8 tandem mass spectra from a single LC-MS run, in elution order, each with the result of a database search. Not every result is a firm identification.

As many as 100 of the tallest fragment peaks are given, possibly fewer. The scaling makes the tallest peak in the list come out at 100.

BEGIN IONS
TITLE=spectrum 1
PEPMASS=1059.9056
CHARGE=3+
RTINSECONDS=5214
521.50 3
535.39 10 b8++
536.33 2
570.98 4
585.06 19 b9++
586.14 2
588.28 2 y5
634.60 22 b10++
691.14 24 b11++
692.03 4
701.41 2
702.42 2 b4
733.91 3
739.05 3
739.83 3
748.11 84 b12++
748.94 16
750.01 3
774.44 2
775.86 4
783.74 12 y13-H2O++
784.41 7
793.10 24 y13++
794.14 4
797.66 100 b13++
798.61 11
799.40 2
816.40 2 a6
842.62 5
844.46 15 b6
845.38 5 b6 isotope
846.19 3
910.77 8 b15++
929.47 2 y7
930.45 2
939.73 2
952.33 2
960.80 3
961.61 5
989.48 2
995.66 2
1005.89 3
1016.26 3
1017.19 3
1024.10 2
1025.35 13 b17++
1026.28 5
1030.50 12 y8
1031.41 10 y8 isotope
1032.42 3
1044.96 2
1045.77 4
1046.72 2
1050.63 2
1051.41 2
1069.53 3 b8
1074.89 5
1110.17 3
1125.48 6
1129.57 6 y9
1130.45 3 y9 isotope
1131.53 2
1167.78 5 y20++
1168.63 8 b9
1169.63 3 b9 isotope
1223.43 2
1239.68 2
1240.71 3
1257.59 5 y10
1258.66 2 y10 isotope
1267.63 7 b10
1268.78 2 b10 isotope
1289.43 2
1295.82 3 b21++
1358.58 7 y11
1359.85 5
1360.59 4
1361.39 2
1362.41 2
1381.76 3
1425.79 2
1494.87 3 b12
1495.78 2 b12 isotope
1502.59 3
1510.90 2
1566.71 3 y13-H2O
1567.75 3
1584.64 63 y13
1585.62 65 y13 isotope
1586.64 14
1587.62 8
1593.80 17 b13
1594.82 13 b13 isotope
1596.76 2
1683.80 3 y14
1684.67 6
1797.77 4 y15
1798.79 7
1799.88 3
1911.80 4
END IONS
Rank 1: (tmt)-RSTQAAPQVVLNVPETQVTC(nem)LENGLR (high)
Monoisotopic mass: 3176.6815 Da; Explained intensity: 72%; From protein: Mitochondrial-processing peptidase subunit beta (Pmpcb, Q9CXT8); Residues whose order the peaks leave open: R1-Q4, P7-Q8, P14-E15, C20-L21, E22-R26

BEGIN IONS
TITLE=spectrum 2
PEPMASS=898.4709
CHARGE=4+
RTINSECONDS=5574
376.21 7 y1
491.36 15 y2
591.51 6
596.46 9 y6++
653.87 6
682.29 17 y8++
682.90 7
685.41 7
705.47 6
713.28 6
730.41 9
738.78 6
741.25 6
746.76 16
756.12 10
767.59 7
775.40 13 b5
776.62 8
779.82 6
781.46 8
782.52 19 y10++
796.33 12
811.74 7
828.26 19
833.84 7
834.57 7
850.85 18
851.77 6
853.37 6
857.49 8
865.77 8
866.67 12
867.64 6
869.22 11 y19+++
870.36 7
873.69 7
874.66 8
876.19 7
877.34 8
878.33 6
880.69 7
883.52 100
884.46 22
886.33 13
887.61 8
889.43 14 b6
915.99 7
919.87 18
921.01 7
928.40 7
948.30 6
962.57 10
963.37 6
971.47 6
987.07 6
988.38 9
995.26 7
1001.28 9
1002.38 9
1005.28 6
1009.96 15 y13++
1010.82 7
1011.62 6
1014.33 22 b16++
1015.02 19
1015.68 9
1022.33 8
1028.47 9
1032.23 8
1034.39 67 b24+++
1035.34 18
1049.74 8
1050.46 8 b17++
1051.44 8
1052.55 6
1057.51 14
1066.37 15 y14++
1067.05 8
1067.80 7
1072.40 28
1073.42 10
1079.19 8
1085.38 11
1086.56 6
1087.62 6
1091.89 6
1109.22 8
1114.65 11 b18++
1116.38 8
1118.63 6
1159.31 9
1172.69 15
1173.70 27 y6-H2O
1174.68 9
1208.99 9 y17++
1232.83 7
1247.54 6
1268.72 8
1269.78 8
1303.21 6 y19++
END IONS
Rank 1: (tmt)-TFPTVNPSTGEVIC(nem)QVAEGN(deam)K(tmt)EDVDK(tmt) (fairly high)
Monoisotopic mass: 3589.8430 Da; Explained intensity: 26%; From protein: Aldehyde dehydrogenase, mitochondrial (Aldh2, P47738); Residues whose order the peaks leave open: T1-V5, S8-T9, G10-V12, C14-V16, G19-N20, K21-V24

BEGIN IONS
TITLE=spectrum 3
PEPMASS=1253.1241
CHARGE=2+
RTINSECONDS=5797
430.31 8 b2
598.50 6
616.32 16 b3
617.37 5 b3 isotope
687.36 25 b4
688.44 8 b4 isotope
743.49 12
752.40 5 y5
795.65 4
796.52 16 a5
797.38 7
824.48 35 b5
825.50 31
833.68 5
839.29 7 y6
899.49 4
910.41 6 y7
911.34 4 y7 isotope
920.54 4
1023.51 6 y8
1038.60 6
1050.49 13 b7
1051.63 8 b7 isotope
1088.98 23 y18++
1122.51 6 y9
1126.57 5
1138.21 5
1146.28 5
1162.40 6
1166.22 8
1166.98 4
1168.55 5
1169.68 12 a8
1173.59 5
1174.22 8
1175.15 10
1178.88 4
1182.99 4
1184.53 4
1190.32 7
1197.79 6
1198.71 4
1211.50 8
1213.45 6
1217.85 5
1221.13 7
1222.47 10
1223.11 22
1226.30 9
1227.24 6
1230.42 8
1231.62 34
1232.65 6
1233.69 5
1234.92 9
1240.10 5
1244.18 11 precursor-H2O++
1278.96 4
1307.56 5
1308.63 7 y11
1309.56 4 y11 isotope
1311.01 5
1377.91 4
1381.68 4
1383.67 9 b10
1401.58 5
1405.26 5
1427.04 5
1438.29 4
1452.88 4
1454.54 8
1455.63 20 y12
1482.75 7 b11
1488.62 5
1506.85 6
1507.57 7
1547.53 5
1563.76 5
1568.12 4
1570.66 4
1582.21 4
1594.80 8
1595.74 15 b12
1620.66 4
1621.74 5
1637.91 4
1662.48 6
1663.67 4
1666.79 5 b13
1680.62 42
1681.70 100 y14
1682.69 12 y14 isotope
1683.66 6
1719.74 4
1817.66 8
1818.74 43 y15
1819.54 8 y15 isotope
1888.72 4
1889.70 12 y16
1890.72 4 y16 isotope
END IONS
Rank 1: (tmt)-VTWAHPEFGQ(deam)VLASC(nem)SFDR (medium); or (tmt)-VTWAHPEFGQVLASC(nem)SFDR isolated at M+1 (very low)
The extra dalton could be deamidation or an isotope peak.
From protein: Nucleoporin SEH1 (Seh1l, Q8R2U0)

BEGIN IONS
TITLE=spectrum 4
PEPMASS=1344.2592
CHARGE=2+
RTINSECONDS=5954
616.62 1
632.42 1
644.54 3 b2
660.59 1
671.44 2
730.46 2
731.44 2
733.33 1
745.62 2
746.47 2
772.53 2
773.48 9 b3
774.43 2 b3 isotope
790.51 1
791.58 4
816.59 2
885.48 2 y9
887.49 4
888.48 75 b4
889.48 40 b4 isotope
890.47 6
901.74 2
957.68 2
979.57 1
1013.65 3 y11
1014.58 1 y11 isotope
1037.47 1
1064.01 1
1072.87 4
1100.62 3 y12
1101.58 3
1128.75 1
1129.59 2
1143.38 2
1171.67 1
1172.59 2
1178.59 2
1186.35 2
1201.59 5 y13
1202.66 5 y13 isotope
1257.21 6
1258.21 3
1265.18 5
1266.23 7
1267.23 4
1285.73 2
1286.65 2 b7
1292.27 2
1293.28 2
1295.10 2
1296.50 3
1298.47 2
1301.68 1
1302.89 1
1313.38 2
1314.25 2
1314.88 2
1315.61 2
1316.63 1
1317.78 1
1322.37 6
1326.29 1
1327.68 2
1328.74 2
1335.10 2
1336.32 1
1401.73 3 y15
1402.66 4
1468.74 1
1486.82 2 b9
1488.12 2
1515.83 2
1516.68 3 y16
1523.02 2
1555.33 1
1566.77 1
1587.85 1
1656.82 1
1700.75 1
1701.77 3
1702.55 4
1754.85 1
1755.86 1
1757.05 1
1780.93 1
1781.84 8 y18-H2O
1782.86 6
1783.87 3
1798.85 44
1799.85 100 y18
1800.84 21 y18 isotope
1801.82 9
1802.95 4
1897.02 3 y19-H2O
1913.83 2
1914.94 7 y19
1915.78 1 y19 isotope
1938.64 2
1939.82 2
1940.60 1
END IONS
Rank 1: (tmt)-GK(tmt)EDPWN(deam)SITSGALTGAILAAR (low); or (tmt)-GK(tmt)EDPWNSITSGALTGAILAAR isolated at M+1 (low)
The extra dalton could be deamidation or an isotope peak.
From protein: Mitochondrial import inner membrane translocase subunit Tim17-A (Timm17a, Q9Z0V8)

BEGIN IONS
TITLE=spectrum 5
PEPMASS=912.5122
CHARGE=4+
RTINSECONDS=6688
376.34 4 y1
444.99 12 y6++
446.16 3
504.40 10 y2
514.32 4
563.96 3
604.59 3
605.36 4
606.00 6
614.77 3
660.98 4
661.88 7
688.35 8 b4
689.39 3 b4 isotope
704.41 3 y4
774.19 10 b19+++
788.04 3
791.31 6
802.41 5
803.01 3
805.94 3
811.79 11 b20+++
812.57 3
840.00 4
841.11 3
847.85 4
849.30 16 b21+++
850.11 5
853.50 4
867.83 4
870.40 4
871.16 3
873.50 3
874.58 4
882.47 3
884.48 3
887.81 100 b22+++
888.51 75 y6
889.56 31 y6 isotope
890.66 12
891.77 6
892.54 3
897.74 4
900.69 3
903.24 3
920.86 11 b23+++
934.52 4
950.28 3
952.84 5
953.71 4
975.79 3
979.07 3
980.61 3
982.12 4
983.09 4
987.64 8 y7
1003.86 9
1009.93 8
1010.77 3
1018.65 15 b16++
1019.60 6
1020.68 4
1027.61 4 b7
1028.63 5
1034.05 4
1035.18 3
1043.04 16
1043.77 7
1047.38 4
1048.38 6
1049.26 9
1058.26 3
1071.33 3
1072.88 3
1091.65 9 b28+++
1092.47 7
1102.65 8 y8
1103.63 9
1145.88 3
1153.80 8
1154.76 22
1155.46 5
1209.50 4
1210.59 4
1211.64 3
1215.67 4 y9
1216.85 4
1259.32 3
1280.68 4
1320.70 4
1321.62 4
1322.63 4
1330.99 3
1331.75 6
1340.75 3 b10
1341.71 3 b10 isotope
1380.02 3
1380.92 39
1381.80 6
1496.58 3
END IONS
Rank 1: (tmt)-TDELPQ(deam)LVTLPHPNLHGPEILDVPSTVQK(tmt) (fairly high)
Monoisotopic mass: 3646.0024 Da; Explained intensity: 46%; From protein: Fibronectin (Fn1, P11276); Residues whose order the peaks leave open: T1-L4, P5-L7, V8-L10, P11-H16, G17-E19, P24-S25, T26-V27

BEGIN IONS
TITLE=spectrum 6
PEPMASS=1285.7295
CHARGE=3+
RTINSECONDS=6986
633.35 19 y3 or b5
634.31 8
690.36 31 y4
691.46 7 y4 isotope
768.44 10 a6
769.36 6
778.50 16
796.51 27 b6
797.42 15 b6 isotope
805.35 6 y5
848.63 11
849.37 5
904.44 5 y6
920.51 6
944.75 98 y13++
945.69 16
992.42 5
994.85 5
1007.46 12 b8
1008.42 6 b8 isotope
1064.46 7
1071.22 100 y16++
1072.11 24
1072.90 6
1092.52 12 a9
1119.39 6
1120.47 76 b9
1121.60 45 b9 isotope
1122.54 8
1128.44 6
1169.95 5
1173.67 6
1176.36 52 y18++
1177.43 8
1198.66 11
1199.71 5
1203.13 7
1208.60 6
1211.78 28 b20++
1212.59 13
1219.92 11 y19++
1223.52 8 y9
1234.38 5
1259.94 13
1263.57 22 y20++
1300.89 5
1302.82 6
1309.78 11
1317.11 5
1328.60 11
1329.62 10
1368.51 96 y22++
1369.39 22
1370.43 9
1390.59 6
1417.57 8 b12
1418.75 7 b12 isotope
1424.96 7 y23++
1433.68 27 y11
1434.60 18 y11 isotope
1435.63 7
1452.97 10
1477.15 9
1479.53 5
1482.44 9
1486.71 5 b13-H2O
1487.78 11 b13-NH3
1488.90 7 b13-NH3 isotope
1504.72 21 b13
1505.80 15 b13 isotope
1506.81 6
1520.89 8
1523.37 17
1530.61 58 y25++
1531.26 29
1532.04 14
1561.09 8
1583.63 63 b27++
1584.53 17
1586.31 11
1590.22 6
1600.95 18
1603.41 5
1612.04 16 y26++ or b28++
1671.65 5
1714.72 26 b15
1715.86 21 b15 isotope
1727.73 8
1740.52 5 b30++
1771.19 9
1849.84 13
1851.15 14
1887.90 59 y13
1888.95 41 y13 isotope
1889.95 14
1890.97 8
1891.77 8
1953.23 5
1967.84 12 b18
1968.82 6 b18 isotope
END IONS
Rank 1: (tmt)-SSGATYPNIPLSSPLPGVPK(tmt)PIFATVDGQEK(tmt) (high)
Monoisotopic mass: 3854.1438 Da; Explained intensity: 67%; From protein: Mitochondrial-processing peptidase subunit alpha (Pmpca, Q9DC61); Residues whose order the peaks leave open: S1-Y6, P7-N8, P10-L11, P14-L15, P16-V18, P19-K20, P21-I22, F23-T25, G28-E30

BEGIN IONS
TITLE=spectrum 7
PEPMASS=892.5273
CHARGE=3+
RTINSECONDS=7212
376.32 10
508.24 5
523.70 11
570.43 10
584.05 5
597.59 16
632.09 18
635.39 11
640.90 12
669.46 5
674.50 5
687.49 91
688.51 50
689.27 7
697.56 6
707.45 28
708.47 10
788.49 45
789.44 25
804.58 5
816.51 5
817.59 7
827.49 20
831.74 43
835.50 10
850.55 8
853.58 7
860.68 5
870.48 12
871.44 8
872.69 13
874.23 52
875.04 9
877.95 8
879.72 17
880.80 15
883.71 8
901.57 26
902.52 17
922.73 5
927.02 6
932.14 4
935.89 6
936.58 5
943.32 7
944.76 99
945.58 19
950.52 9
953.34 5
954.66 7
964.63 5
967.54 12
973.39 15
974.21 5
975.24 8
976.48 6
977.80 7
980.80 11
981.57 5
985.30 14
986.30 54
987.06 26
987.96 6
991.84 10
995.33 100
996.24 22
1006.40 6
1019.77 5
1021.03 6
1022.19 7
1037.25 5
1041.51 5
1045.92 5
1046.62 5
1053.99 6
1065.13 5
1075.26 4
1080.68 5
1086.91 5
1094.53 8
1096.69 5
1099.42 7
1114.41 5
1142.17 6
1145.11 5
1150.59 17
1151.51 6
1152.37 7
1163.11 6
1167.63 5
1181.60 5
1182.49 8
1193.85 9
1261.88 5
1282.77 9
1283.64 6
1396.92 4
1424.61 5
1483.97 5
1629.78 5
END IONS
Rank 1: unassigned

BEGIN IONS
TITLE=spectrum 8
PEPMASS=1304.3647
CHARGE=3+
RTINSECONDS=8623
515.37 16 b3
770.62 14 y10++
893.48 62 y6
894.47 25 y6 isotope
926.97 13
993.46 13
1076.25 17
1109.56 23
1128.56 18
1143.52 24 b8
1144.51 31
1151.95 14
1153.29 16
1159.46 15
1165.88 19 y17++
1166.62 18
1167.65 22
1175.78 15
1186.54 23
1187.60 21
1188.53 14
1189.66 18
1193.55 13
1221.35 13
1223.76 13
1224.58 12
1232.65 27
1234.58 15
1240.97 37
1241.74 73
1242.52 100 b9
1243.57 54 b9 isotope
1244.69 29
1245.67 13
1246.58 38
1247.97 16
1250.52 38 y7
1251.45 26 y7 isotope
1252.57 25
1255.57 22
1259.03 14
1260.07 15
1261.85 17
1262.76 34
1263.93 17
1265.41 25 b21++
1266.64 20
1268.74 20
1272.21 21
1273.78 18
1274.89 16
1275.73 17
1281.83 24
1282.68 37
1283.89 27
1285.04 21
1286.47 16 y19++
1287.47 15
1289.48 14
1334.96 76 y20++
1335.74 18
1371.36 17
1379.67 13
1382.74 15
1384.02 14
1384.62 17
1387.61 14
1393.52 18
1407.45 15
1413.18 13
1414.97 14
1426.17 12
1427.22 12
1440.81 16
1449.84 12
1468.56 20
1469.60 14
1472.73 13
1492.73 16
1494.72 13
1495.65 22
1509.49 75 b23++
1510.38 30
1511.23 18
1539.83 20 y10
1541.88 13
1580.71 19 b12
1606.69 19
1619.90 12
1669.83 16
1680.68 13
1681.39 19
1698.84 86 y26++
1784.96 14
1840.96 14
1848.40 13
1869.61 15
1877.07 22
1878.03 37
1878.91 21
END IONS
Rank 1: (tmt)-LTAPSC(nem)SEVPLQGYQQ(deam)ALEASMK(tmt)PFVSSK(tmt) isolated at M+1 (very low); or (tmt)-LTAPSC(nem)SEVPLQGYQ(deam)QALEASMK(tmt)PFVSSK(tmt) isolated at M+1 (very low)

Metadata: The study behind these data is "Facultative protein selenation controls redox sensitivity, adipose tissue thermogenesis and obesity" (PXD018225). Sample from Mus musculus. Protein digestion was performed with trypsin. Instrument used: LTQ Orbitrap Velos. Fragmentation used: CID. Fragment masses are of low resolution, good to about 0.5 m/z.